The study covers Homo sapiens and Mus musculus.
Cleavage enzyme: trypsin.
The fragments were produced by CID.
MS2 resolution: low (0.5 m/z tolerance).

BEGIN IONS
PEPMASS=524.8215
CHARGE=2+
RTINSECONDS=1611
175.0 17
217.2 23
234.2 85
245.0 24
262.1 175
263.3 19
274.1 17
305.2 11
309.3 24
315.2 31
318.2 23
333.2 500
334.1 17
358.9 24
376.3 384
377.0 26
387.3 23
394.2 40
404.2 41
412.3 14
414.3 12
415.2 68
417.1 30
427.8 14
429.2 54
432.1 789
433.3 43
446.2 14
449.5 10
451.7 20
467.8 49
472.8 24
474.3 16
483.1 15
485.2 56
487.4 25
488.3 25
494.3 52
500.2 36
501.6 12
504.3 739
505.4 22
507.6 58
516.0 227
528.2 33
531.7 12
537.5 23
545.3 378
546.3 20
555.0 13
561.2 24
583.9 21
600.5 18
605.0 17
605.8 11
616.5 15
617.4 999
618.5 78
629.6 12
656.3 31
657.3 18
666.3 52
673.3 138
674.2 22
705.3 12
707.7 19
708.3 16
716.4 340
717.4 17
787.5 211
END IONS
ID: NFAVLQK[TMT6plex] - 0.99
PTMs: a TMT 6/10/11-plex tag on K7; Theoretical neutral mass: 1047.6280 Da; Backbone bonds with an ion: 6 of 6; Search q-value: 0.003; Measured neutral mass: 1047.628 Da; Residues the ladder does not order: none
Assigned peaks: 376.3 [y(1)], 504.3 [y(2)], 617.4 [y(3)], 716.4 [y(4)], 787.5 [y(5)], 394.2 [y(5)^2], 467.8 [y(6)^2], 262.1 [b(2)], 333.2 [b(3)], 432.1 [b(4)], 545.3 [b(5)], 673.3 [b(6)], 245.0 [b(2)-17], 315.2 [b(3)-18], 415.2 [b(4)-17], 528.2 [b(5)-17], 656.3 [b(6)-17], 234.2 [a(2)], 404.2 [a(4)], 516.0 [prec-18^2], 505.4 [y(2) M+1], 546.3 [b(5) M+1], 618.5 [y(3) M+1], 674.2 [b(6) M+1], 717.4 [y(4) M+1]